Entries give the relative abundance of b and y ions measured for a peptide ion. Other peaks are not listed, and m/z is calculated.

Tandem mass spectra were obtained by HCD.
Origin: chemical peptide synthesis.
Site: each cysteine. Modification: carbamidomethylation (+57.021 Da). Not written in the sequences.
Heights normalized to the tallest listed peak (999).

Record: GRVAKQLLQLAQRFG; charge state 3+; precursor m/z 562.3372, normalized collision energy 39
320.698	341	b6²⁺
377.240	402	b7²⁺
384.235	294	b4
507.267	202	y4
512.330	478	b5
578.305	645	y5
640.389	295	b6
691.389	804	y6
736.441	225	y13²⁺
753.473	166	b7
819.447	999	y7
932.531	379	y8

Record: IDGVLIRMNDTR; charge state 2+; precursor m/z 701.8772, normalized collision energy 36
175.119	166	y1
229.118	40	b2
276.167	999	y2
286.140	80	b3
385.208	61	b4
498.292	29	b5
587.822	236	y10²⁺
636.277	40	y5
1127.588	369	b10

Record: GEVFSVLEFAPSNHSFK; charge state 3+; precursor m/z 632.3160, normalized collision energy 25
147.113	22	y1
187.071	814	b2
286.140	467	b3
294.181	21	y2
381.213	34	y3
408.704	171	y7²⁺
433.208	51	b4
444.222	46	y8²⁺
517.756	69	y9²⁺
520.240	24	b5
582.278	110	y10²⁺
619.309	14	b6
632.315	48	y5
638.820	320	y11²⁺
688.354	186	y12²⁺
719.347	21	y6
731.870	696	y13²⁺
805.404	999	y14²⁺
816.400	567	y7
854.938	411	y15²⁺
861.435	14	b8
887.437	199	y8
1008.504	4	b9
1034.505	163	y9
1079.541	2	b10
1163.548	99	y10
1276.632	41	y11
1375.700	4	y12
1462.733	5	y13

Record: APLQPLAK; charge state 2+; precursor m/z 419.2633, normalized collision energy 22
147.113	25	y1
169.097	85	b2
218.150	16	y2
278.676	1	y5²⁺
282.181	29	b3
331.234	3	y3
335.218	24	y6²⁺
383.745	999	y7²⁺
410.240	49	b4
428.287	140	y4
507.293	2	b5
556.345	59	y5
620.377	12	b6
669.429	179	y6
691.414	16	b7
766.482	41	y7

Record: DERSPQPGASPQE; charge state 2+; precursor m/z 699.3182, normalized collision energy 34
148.060	38	y1
245.077	11	b2
276.119	112	y2
373.172	999	y3
401.178	75	b3
405.691	6	b7²⁺
434.201	33	b8²⁺
460.204	241	y4
469.720	48	b9²⁺
488.210	82	b4
513.236	50	b10²⁺
531.241	6	y5
561.762	18	b11²⁺
585.263	15	b5
588.262	7	y6
625.792	23	b12²⁺
685.315	642	y7
713.321	753	b6
810.374	24	b7
813.374	4	y8
867.396	58	b8
910.427	160	y9
938.433	249	b9
997.458	170	y10
1025.465	438	b10
1153.560	6	y11
1250.576	10	b12

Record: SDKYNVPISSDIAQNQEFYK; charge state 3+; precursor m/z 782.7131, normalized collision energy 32
147.113	209	y1
203.066	29	b2
310.176	239	y2
331.161	30	b3
402.698	222	b7²⁺
457.245	304	y3
459.240	65	b8²⁺
494.225	76	b4
502.756	57	b9²⁺
514.246	40	y8²⁺
586.287	179	y4
603.786	90	b11²⁺
608.267	145	b5
707.336	999	b6
714.346	155	y5
804.389	57	b7
828.389	384	y6
917.473	269	b8
956.447	388	y7
1004.505	70	b9
1027.484	699	y8
1140.568	116	y9
1206.564	305	b11
1255.595	87	y10
1342.627	77	y11
1429.659	94	y12

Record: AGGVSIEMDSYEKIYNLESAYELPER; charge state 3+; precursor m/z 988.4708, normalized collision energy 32
129.066	83	b2
175.119	404	y1
186.087	414	b3
285.156	206	b4
372.188	329	b5
401.214	892	y3
485.272	58	b6
514.298	610	y4
614.314	140	b7
643.341	309	y5
745.355	84	b8
806.404	614	y6
862.946	147	y14²⁺
877.441	539	y7
927.468	100	y15²⁺
964.473	999	y8
1052.515	150	y17²⁺
1093.516	893	y9
1110.029	106	y18²⁺
1175.549	235	y19²⁺
1206.600	334	y10
1240.070	428	y20²⁺
1296.612	330	y21²⁺
1320.643	442	y11
1340.128	360	y22²⁺
1483.706	615	y12
1596.790	220	y13
1724.885	93	y14
1853.928	72	y15

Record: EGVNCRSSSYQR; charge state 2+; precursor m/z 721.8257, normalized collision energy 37
175.119	999	y1
187.071	338	b2
303.178	116	y2
466.241	84	y3
522.238	98	y8²⁺
553.273	106	y4
570.741	224	b10²⁺
579.259	99	y9²⁺
640.305	349	y5
657.304	766	y11²⁺
727.337	614	y6
977.411	117	b9
1140.474	700	b10
1268.532	185	b11